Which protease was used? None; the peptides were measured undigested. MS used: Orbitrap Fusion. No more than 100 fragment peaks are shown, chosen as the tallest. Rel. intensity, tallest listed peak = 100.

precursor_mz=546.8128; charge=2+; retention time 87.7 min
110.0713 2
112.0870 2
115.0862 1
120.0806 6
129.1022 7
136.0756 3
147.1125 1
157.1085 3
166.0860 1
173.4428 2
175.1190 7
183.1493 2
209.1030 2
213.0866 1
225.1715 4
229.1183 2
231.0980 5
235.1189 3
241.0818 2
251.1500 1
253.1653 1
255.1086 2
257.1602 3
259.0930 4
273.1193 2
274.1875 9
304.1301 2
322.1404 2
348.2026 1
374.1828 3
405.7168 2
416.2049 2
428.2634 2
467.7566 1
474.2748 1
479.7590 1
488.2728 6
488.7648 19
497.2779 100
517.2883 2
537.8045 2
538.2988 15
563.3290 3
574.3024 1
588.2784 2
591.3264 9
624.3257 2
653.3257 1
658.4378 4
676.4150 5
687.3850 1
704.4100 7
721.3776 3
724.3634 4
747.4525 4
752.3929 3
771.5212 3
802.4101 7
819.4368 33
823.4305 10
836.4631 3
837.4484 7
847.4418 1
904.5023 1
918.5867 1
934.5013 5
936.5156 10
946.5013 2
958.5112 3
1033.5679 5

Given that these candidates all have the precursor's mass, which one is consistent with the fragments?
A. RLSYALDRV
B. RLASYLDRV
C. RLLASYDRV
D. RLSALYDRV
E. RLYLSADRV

RLASYLDRV, labeled B. Matched b and y ions: 7 for A, 9 for B, 6 for C, 7 for D and 6 for E.

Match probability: 99%
Fragment ions: y2 at 274.1875, y6 at 752.3929, y7 at 823.4305, y8 at 936.5156, b4 at 428.2634, b5 at 591.3264, b6 at 704.4100, b7 at 819.4368, b8^2 at 488.2728, y2-NH3 at 257.1602, b2-NH3 at 253.1653, b5-NH3 at 574.3024, b6-NH3 at 687.3850, b7-NH3 at 802.4101, b8-NH3 at 958.5112, b8-NH3^2 at 479.7590, a5 at 563.3290, a6 at 676.4150, parent-H2O^2 at 537.8045, parent-NH3^2 at 538.2988, internal-ASY-H2O at 304.1301, internal-ASY at 322.1404, imm R-NH3 at 112.0870, imm Y at 136.0756